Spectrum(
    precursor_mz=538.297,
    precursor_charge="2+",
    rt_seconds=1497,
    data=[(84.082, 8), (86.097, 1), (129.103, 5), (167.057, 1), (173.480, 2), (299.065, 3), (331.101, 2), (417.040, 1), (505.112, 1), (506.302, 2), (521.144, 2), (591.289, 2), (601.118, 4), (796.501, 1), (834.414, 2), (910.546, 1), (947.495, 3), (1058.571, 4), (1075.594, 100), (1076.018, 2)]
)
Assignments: 591.289 [y5], 834.414 [y7], 947.495 [y8], 796.501 [b7], 910.546 [b8], 506.302 [precursor-CH4SO++], 1075.594 [precursor], 84.082 [imm(K-NH3)], 86.097 [imm(L/I)]
Best hit: KLDKPLTNM[Oxidation]
P(correct): 90%
Could also be: -
Mods: oxidation on M9
Calculated monoisotopic mass: 1074.5743 Da
Share of listed intensity explained: 82%
From protein: A-kinase anchor protein 13 (AKAP13, Q12802)
Position in protein: 747-755
Measured neutral mass: 1074.579 Da

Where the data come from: This sample is of Homo sapiens origin. Experimental condition: run type: fraction series; strain: SK-N-MC expressing HLA-A*02:01; material: cells; health: Ewing sarcoma; treatment: untreated; extract: HLA class I peptides (bb7.2 immunoprecipitation); fraction: 5. No protease step here; the peptides were measured undigested. The mass spectrometer was Orbitrap Fusion.